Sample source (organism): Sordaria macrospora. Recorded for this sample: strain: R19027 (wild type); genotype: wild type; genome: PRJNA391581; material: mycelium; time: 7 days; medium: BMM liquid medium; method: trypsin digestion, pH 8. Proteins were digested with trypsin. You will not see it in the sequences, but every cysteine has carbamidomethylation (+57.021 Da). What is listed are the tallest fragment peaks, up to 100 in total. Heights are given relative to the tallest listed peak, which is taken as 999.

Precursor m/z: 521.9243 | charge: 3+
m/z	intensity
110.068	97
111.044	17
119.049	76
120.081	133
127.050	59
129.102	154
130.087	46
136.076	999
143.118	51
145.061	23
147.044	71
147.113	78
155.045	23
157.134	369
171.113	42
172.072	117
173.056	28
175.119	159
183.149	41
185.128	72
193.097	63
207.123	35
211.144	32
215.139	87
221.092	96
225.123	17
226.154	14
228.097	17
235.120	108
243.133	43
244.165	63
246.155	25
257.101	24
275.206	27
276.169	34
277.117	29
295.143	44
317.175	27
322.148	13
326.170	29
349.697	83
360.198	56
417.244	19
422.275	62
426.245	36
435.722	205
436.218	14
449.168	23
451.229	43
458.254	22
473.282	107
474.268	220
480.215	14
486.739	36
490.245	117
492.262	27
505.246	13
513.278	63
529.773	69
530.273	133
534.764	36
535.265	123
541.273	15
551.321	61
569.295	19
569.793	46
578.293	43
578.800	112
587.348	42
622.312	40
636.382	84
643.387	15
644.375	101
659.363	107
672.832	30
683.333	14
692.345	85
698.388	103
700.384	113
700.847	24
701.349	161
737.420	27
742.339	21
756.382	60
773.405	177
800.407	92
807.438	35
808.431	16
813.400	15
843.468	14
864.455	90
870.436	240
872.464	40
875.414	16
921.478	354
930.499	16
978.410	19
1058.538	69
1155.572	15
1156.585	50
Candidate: YGTSPHGGYGLGLER (confidence 0.99)
Molecular formula: C69H102N20O22
Error: +2.1 ppm
Matched intensity: 35%
Protein: asparagine--tRNA ligase (SMACR_02218, A0A8S8ZUV0)
Protein positions: 540-554
Species: Sordaria macrospora
Observed mass: 1562.751 Da
Annotated peaks: 110.068 = immonium H | 136.076 = immonium Y | 175.119 = y1 | 193.097 = a2 | 221.092 = b2 | 322.148 = b6^2 | 417.244 = y3 | 474.268 = y4 | 529.773 = y10^2 | 569.295 = y11-H2O^2 | 569.793 = y11-NH3^2 | 578.293 = y11^2 | 587.348 = y5 | 644.375 = y6 | 692.345 = y14-NH3^2 | 700.847 = y14^2 | 807.438 = y7 | 864.455 = y8 | 921.478 = y9 | 1058.538 = y10 | 1155.572 = y11